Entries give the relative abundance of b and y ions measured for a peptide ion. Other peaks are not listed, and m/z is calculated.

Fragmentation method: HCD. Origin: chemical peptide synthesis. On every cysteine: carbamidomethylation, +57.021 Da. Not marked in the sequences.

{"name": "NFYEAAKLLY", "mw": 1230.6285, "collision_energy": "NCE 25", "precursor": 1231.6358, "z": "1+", "mz": [262.119, 425.182, 536.344, 554.225, 607.381, 625.262, 678.419, 696.299, 807.461, 824.394, 937.478, 970.524, 1050.562], "intensity": [30, 70, 180, 120, 100, 210, 70, 380, 30, 180, 999, 30, 849], "ann": ["b2", "b3", "y4", "b4", "y5", "b5", "y6", "b6", "y7", "b7", "b8", "y8", "b9"]}

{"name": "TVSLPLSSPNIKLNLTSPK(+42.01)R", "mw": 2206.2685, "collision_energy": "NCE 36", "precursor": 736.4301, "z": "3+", "mz": [175.119, 201.123, 288.155, 442.277, 529.309, 549.835, 606.377, 630.357, 711.925, 743.441, 755.441, 798.957, 855.499, 857.484, 904.025, 960.568, 970.568, 1004.083, 1098.663, 1211.747, 1325.790, 1422.843, 1509.875, 1596.907], "intensity": [200, 999, 460, 260, 210, 50, 40, 360, 420, 240, 210, 300, 100, 519, 829, 30, 589, 50, 500, 150, 50, 380, 100, 60], "ann": ["y1", "b2", "b3", "y3", "y4", "y9(2+)", "y10(2+)", "y5", "y12(2+)", "y6", "y13(2+)", "y14(2+)", "y15(2+)", "y7", "y16(2+)", "y17(2+)", "y8", "y18(2+)", "y9", "y10", "y11", "y12", "y13", "y14"]}

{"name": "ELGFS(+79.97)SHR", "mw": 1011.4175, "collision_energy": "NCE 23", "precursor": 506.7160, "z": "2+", "mz": [175.119, 243.134, 300.155, 312.178, 357.142, 385.653, 399.210, 442.195, 447.224, 566.208, 713.277, 770.298], "intensity": [100, 340, 120, 180, 90, 929, 20, 340, 30, 390, 140, 999], "ann": ["y1", "b2", "b3", "y2", "y5(2+)", "y6(2+)", "y3", "y7(2+)", "b4", "y4", "y5", "y6"]}